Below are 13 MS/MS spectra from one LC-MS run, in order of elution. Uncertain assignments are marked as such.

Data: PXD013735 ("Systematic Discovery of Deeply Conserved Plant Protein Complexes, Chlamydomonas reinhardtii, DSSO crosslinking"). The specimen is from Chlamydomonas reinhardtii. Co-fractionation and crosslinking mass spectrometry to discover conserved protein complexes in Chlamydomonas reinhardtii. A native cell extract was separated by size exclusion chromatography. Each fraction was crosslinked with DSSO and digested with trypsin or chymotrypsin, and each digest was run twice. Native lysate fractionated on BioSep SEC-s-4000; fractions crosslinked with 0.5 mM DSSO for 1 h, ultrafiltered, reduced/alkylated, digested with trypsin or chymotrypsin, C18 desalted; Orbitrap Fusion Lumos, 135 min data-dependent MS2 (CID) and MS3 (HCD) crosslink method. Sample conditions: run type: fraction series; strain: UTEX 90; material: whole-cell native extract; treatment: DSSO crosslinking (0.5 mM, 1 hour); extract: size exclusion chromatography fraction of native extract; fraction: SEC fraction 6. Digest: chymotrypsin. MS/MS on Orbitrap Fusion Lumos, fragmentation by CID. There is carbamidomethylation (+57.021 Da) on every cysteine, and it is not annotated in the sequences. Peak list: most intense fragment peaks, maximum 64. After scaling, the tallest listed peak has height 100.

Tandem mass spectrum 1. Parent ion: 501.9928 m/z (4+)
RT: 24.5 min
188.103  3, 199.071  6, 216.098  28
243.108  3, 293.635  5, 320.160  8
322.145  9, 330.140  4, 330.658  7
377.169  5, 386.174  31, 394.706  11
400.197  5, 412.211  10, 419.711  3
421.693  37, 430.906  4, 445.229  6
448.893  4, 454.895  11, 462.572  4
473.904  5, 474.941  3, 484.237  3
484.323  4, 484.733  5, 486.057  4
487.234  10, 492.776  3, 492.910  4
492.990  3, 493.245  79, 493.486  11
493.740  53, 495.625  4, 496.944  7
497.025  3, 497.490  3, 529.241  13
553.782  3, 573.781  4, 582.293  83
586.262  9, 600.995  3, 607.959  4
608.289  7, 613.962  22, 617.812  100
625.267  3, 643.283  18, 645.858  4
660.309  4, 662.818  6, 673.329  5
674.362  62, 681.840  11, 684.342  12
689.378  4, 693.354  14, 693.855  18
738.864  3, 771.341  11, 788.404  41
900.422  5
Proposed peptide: HYVEGGQAGNREDKINAF
Assignment confidence: 90%
Precursor mass error: -1.4 ppm | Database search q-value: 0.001 | Organism: Chlamydomonas reinhardtii | Order not fixed by the main ion series: H1-V3, N10-A17
Fragment matches: 553.782 -> y9 2+; 582.293 -> y10 2+; 617.812 -> y11 2+; 412.211 -> y11 3+; 681.840 -> y12 2+; 454.895 -> y12 3+; 473.904 -> y13 3+; 738.864 -> y14 2+; 492.910 -> y14 3+; 400.197 -> b3; 529.241 -> b4; 586.262 -> b5; 293.635 -> b5 2+; 643.283 -> b6; 322.145 -> b6 2+; 771.341 -> b7; 386.174 -> b7 2+; 421.693 -> b8 2+; 613.962 -> b17 3+; 573.781 -> y10-NH3 2+; 673.329 -> y12-NH3 2+; 625.267 -> b6-H2O; 377.169 -> b7-H2O 2+; 497.490 -> parent-H2O 4+; 243.108 -> int. GGQ

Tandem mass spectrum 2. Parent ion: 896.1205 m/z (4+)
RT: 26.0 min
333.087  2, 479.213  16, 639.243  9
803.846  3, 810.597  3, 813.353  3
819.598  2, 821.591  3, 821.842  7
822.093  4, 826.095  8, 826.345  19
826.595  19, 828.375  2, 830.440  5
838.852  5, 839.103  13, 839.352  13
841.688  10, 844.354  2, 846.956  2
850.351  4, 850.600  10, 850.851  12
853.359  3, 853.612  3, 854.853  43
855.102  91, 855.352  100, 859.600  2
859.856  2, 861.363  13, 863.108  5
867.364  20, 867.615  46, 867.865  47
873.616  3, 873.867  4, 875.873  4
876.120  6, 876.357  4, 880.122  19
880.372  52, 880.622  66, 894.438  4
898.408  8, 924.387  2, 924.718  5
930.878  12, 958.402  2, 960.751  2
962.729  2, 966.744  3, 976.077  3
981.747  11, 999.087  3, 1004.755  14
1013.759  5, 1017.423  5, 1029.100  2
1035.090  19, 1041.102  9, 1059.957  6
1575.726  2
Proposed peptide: DGCKASQM[+15.9949]ASAPRTEDCVGCKRCETACPTDF
Assignment confidence: 90%
Precursor mass error: -1.1 ppm | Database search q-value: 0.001 | Organism: Chlamydomonas reinhardtii | Order not fixed by the main ion series: G2-C3, S6-E15, C17-E24, T25-A26, P28-F31
Fragment matches: 479.213 -> y4; 639.243 -> y5; 930.878 -> y15 2+; 1017.423 -> y26 3+; 1041.102 -> y27 3+; 867.364 -> y30 4+; 333.087 -> b3; 803.846 -> b15 2+; 861.363 -> b16 2+; 924.387 -> b24 3+; 981.747 -> b26 3+; 1035.090 -> b27 3+; 880.122 -> parent-CH4SO 4+; 867.615 -> y30 4+ isotope; 867.865 -> y30 4+ 2nd isotope; 880.372 -> parent-CH4SO 4+ isotope; 880.622 -> parent-CH4SO 4+ 2nd isotope; 924.718 -> b24 3+ isotope

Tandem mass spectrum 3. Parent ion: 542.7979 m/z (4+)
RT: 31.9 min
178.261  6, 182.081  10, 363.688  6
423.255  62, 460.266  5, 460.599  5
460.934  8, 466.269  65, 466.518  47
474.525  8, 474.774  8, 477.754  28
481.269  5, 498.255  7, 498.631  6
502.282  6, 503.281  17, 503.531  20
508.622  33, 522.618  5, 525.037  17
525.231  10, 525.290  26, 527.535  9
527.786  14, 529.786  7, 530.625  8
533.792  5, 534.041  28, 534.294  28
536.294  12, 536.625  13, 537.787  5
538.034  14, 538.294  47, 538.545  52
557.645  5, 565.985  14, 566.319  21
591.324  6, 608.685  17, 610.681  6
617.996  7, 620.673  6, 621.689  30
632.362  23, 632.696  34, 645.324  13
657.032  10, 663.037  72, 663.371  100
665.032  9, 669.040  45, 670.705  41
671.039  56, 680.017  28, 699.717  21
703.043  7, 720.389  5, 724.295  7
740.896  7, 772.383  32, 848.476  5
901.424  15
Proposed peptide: ASDAKALDELRKPKFTSKY
Assignment confidence: 99%
Precursor mass error: -0.6 ppm | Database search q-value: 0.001 | Organism: Chlamydomonas reinhardtii | Order not fixed by the main ion series: A6-D8, L10-K14, S17-K18
Fragment matches: 182.081 -> y1; 498.255 -> y4; 645.324 -> y5; 423.255 -> y10 3+; 466.269 -> y11 3+; 848.476 -> y14 2+; 565.985 -> y14 3+; 608.685 -> y15 3+; 632.362 -> y16 3+; 474.525 -> y16 4+; 670.705 -> y17 3+; 503.281 -> y17 4+; 699.717 -> y18 3+; 525.037 -> y18 4+; 772.383 -> b8; 901.424 -> b9; 508.622 -> b14 3+; 557.645 -> b15 3+; 591.324 -> b16 3+; 663.037 -> b18 3+; 538.294 -> parent-H2O 4+; 538.545 -> parent-NH3 4+; 474.774 -> y16 4+ isotope; 503.531 -> y17 4+ isotope; 525.290 -> y18 4+ isotope; 566.319 -> y14 3+ isotope; 632.696 -> y16 3+ isotope; 663.371 -> b18 3+ isotope; 671.039 -> y17 3+ isotope

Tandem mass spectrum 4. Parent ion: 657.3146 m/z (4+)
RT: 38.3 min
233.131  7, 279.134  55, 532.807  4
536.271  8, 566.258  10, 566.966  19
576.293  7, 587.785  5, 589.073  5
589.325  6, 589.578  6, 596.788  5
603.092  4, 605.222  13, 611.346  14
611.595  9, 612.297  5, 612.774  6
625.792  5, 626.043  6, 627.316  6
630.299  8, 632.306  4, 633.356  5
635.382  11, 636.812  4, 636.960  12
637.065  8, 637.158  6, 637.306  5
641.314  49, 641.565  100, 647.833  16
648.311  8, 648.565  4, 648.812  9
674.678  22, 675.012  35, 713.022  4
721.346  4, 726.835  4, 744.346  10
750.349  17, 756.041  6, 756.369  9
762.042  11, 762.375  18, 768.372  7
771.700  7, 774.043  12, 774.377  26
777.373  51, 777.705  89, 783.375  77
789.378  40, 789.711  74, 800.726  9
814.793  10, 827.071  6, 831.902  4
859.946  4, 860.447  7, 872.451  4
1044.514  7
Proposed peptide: M[+15.9949]LDNDM[+15.9949]RPPPPGVISDRHTSVPY
Assignment confidence: 90%
Precursor mass error: -0.9 ppm | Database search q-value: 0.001 | Organism: Chlamydomonas reinhardtii | Order not fixed by the main ion series: D3-N4, M6-R7, P8-V13, S15-T19, P22-Y23
Fragment matches: 279.134 -> y2; 859.946 -> y16 2+; 674.678 -> y18 3+; 713.022 -> y19 3+; 789.378 -> y21 3+; 827.071 -> y22 3+; 605.222 -> b5; 726.835 -> b13 2+; 783.375 -> b14 2+; 721.346 -> b19 3+; 750.349 -> b20 3+; 774.377 -> b14-H2O 2+; 233.131 -> a2; 641.314 -> parent-CH4SO 4+; 641.565 -> parent-CH4SO 4+ isotope; 675.012 -> y18 3+ isotope; 789.711 -> y21 3+ isotope; 860.447 -> y16 2+ isotope

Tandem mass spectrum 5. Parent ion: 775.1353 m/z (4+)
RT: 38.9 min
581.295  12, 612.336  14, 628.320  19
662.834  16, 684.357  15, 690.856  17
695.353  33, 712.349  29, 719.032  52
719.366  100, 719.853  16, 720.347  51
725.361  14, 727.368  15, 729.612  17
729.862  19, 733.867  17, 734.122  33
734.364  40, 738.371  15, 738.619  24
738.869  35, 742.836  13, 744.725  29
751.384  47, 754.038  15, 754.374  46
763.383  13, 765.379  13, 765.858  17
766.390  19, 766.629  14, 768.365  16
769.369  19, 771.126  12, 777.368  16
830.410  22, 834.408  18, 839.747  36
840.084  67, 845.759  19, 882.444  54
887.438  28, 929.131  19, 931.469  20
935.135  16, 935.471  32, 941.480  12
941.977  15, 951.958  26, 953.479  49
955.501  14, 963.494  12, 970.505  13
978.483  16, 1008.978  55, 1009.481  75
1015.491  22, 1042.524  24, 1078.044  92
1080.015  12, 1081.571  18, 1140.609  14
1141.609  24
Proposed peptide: [-17.0265]-QGAVGRTTQAKNENNPSGQGRWPVKSAEF
Assignment confidence: 90%
Precursor mass error: -0.1 ppm | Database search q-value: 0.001 | Organism: Chlamydomonas reinhardtii | Order not fixed by the main ion series: Q1-T8, N15-R21, W22-V24, K25-A27, E28-F29
Fragment matches: 581.295 -> y5; 963.494 -> y8; 830.410 -> y15 2+; 887.438 -> y16 2+; 951.958 -> y17 2+; 1008.978 -> y18 2+; 754.374 -> b8; 882.444 -> b9; 953.479 -> b10; 1081.571 -> b11; 662.834 -> b13 2+; 719.853 -> b14 2+; 712.349 -> b21 3+; 839.747 -> b24 3+; 935.135 -> b27 3+; 935.471 -> b10-H2O; 768.365 -> b15-NH3 2+; 612.336 -> int. PVKSAE; 840.084 -> b24 3+ isotope; 1009.481 -> y18 2+ isotope

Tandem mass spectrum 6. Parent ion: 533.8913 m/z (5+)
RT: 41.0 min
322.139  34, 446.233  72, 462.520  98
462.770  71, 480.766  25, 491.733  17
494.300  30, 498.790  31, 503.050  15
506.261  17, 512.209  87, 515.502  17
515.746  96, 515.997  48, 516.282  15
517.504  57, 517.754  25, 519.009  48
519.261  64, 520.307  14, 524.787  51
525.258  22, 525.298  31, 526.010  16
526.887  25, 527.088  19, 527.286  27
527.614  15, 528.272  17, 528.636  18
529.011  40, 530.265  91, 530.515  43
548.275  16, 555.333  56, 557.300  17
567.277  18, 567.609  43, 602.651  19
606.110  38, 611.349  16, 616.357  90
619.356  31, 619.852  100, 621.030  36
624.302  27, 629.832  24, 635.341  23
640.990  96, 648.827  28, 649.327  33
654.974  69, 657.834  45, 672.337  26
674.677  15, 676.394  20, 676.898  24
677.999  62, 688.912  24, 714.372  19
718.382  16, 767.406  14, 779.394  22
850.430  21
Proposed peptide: KGAKLEPTTADDSLELTSKIEKKY
Assignment confidence: 60%
Fragment matches: 498.790 -> y8 2+; 555.333 -> y9 2+; 619.852 -> y10 2+; 676.394 -> y11 2+; 657.834 -> b13 2+; 714.372 -> b14 2+; 557.300 -> b16 3+; 611.349 -> y10-NH3 2+; 648.827 -> b13-H2O 2+; 649.327 -> b13-H2O 2+ isotope; 676.898 -> y11 2+ isotope

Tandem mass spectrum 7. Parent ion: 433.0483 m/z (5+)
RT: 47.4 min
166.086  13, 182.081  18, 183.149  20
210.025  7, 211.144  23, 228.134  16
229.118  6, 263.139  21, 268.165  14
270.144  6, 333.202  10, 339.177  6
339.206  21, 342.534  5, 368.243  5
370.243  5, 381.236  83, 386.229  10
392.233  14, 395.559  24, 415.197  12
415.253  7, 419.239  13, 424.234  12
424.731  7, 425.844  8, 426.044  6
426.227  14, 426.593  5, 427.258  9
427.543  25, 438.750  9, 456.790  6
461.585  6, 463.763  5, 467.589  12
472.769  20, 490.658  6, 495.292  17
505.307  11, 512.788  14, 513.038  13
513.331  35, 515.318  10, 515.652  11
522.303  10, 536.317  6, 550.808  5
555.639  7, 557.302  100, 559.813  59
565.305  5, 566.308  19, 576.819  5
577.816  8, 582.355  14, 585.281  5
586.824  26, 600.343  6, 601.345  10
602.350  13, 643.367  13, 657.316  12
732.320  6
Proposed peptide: IGRYKPQTVELDTRIKPF
Assignment confidence: 90%
Precursor mass error: -0.2 ppm | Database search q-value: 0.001 | Organism: Chlamydomonas reinhardtii | Order not fixed by the main ion series: I1-T8, T13-K16
Fragment matches: 166.086 -> y1; 263.139 -> y2; 381.236 -> y6 2+; 438.750 -> y7 2+; 495.292 -> y8 2+; 559.813 -> y9 2+; 472.769 -> b8 2+; 522.303 -> b9 2+; 586.824 -> b10 2+; 643.367 -> b11 2+; 467.589 -> b12 3+; 550.808 -> y9-H2O 2+; 600.343 -> y10-H2O 2+; 601.345 -> b5-NH3; 463.763 -> b8-H2O 2+; 577.816 -> b10-H2O 2+

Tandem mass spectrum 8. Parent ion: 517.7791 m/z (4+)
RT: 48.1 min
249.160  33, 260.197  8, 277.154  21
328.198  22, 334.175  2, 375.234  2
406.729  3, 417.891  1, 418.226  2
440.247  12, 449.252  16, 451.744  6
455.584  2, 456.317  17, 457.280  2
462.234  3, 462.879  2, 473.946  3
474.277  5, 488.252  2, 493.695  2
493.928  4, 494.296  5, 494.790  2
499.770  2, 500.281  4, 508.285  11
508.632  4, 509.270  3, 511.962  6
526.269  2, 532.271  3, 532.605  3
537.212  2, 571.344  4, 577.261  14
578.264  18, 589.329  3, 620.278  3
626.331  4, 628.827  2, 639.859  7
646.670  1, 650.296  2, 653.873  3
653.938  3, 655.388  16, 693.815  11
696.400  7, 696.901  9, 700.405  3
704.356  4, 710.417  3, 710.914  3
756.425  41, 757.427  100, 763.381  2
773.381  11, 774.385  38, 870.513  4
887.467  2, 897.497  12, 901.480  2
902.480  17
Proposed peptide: KGGLRYHPQVDLDDVRSL
Assignment confidence: 90%
Precursor mass error: +0.6 ppm | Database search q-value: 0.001 | Organism: Chlamydomonas reinhardtii | Order not fixed by the main ion series: K1-H7, P8-D11, R16-L18
Fragment matches: 375.234 -> y3; 589.329 -> y5; 704.356 -> y6; 628.827 -> y11 2+; 406.729 -> b7 2+; 626.331 -> b11 2+; 417.891 -> b11 3+; 455.584 -> b12 3+; 493.928 -> b13 3+; 532.271 -> b14 3+; 457.280 -> y4-NH3; 418.226 -> b11 3+ isotope; 532.605 -> b14 3+ isotope

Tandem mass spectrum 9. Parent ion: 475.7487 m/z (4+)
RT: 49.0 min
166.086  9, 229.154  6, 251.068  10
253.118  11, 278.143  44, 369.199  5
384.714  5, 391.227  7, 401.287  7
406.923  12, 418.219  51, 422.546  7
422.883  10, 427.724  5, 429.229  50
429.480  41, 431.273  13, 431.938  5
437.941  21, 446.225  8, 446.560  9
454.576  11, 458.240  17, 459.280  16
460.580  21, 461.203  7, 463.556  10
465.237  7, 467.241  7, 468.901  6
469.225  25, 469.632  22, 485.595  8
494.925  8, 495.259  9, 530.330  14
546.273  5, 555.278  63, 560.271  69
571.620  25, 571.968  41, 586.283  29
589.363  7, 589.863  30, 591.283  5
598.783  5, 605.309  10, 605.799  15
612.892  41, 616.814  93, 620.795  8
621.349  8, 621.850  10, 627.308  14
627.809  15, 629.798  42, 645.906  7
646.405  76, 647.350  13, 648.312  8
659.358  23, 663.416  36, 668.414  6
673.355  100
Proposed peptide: GLARFRECELIHGRW
Assignment confidence: 90%
Precursor mass error: -1.5 ppm | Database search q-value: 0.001 | Organism: Chlamydomonas reinhardtii | Order not fixed by the main ion series: G1-E9, G13-W15
Fragment matches: 418.219 -> y3; 555.278 -> y4; 278.143 -> y4 2+; 391.227 -> y6 2+; 560.271 -> b9 2+; 616.814 -> b10 2+; 673.355 -> b11 2+; 494.925 -> b12 3+; 591.283 -> y9-H2O 2+; 495.259 -> b12 3+ isotope

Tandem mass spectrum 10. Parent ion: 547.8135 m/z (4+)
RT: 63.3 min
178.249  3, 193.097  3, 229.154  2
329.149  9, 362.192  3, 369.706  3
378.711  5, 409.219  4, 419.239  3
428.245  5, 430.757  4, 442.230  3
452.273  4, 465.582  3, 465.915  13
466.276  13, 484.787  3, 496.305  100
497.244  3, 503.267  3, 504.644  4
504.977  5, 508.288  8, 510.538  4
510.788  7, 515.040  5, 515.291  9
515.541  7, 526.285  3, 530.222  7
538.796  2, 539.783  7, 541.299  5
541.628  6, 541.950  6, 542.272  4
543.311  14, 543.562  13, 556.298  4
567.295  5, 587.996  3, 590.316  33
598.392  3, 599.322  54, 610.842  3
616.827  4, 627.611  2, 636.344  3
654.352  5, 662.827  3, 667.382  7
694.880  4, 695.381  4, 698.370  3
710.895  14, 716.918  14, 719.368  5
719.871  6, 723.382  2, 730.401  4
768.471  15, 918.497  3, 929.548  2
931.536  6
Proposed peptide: YRVHTVVINDPGRLISVHL
Assignment confidence: 90%
Precursor mass error: -1.3 ppm | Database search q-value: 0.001 | Organism: Chlamydomonas reinhardtii | Order not fixed by the main ion series: Y1-V3, T5-V6, N9-D10, P11-L19
Fragment matches: 496.305 -> y9 2+; 610.842 -> y11 2+; 667.382 -> y12 2+; 716.918 -> y13 2+; 419.239 -> b3; 556.298 -> b4; 378.711 -> b6 2+; 428.245 -> b7 2+; 484.787 -> b8 2+; 599.322 -> b10 2+; 369.706 -> b6-H2O 2+; 590.316 -> b10-H2O 2+; 543.311 -> parent-H2O 4+; 543.562 -> parent-NH3 4+; 442.230 -> int. VIND

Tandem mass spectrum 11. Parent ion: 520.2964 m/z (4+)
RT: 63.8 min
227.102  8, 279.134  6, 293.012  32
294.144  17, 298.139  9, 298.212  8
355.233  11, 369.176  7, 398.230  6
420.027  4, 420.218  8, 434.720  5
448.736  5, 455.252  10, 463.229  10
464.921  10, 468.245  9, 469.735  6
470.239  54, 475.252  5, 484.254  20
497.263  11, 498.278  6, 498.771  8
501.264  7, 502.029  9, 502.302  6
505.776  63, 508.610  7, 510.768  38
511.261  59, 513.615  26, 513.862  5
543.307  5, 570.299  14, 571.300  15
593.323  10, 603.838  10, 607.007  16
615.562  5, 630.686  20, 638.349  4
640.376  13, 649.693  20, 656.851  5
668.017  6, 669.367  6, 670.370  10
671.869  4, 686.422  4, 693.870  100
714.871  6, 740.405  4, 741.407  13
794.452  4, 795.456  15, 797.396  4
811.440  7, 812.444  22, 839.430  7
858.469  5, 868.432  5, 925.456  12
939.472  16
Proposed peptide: KARNNGQNLPLWQKAVAGL
Assignment confidence: 90%
Precursor mass error: +1.0 ppm | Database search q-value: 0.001 | Organism: Chlamydomonas reinhardtii | Order not fixed by the main ion series: K1-L9, P10-L11, Q13-V16
Fragment matches: 686.422 -> y7; 498.771 -> b9 2+; 603.838 -> b11 2+; 464.921 -> b12 3+; 607.007 -> b16 3+; 630.686 -> b17 3+; 649.693 -> b18 3+

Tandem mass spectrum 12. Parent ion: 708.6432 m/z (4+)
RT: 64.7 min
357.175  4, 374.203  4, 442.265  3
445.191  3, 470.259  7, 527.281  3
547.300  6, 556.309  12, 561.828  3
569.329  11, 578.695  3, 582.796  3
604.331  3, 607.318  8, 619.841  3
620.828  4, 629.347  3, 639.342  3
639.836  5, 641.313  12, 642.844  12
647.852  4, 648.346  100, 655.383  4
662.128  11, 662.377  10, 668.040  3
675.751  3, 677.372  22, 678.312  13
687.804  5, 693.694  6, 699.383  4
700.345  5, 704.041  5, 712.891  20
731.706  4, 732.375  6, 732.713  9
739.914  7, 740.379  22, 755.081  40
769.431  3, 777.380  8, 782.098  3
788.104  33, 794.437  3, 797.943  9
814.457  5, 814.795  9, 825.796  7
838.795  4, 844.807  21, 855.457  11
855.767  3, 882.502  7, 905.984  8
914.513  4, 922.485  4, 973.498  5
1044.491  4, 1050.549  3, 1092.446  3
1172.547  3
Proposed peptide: ADLGIVPQKVTDGLAIEPVRHARVGGY
Assignment confidence: 99%
Precursor mass error: -0.6 ppm | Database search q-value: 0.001 | Organism: Chlamydomonas reinhardtii | Order not fixed by the main ion series: A1-D2, P7-Q8, K9-V10, P18-Y27
Fragment matches: 556.309 -> y10 2+; 620.828 -> y11 2+; 677.372 -> y12 2+; 712.891 -> y13 2+; 769.431 -> y14 2+; 797.943 -> y15 2+; 855.457 -> y16 2+; 905.984 -> y17 2+; 755.081 -> y21 3+; 788.104 -> y22 3+; 825.796 -> y23 3+; 844.807 -> y24 3+; 882.502 -> y25 3+; 662.128 -> y25 4+; 357.175 -> b4; 470.259 -> b5; 569.329 -> b6; 794.437 -> b8; 561.828 -> b11 2+; 647.852 -> b13 2+; 739.914 -> b15 2+; 639.342 -> b13-NH3 2+; 442.265 -> a5; 662.377 -> y25 4+ isotope

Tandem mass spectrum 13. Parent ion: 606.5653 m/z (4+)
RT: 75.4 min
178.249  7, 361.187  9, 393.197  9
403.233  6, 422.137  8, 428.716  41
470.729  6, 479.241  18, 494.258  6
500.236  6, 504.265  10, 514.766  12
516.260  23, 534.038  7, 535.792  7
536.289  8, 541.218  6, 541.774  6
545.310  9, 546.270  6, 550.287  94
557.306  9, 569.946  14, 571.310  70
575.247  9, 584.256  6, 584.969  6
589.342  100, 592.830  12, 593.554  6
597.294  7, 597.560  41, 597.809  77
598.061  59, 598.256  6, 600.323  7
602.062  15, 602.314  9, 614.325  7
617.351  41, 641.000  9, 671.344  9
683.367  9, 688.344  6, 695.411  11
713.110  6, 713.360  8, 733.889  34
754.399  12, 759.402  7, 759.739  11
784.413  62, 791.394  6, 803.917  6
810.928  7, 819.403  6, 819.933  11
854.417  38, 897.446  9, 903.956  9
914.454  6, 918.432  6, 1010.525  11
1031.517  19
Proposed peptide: RTADLGGNATTSDFTKAVIDKLE
Assignment confidence: 99%
Precursor mass error: -0.8 ppm | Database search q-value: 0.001 | Organism: Chlamydomonas reinhardtii | Order not fixed by the main ion series: R1-L5, S12-K16, D20-L22
Fragment matches: 504.265 -> y4; 617.351 -> y5; 683.367 -> y12 2+; 733.889 -> y13 2+; 784.413 -> y14 2+; 819.933 -> y15 2+; 584.969 -> y16 3+; 557.306 -> b5; 614.325 -> b6; 671.344 -> b7; 393.197 -> b8 2+; 428.716 -> b9 2+; 479.241 -> b10 2+; 546.270 -> b16 3+; 854.417 -> b17 2+; 569.946 -> b17 3+; 903.956 -> b18 2+; 759.402 -> b22 3+; 600.323 -> y5-NH3; 810.928 -> y15-H2O 2+; 597.294 -> b6-NH3; 470.729 -> b10-NH3 2+; 602.062 -> parent-H2O 4+; 602.314 -> parent-NH3 4+; 759.739 -> b22 3+ isotope